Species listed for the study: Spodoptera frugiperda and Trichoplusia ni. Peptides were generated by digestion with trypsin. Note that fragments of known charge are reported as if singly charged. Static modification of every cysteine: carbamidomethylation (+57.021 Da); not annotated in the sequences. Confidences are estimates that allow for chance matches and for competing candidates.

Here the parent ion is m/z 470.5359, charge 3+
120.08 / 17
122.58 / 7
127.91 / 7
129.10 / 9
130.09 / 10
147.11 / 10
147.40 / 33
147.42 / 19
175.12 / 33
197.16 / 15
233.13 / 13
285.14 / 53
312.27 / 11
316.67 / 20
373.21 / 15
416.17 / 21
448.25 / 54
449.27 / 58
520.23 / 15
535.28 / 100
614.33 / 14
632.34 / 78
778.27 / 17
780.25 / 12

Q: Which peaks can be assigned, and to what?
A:
- y1 +R, 175.12
- y4 +SSV, 448.25
- y5 +S, 535.28
- y6 +P, 632.34
- y6²⁺, 316.67
- b2 +FH, 285.14
- b3 +M, 416.17
- b6 +SCD, 778.27
- y6-H2O, 614.33
- immonium F, 120.08

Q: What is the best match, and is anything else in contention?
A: FHMSCDPSSSVR - confident, 99%

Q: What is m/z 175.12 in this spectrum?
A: m/z 175.12: y1, the last residue (R), charge 1+.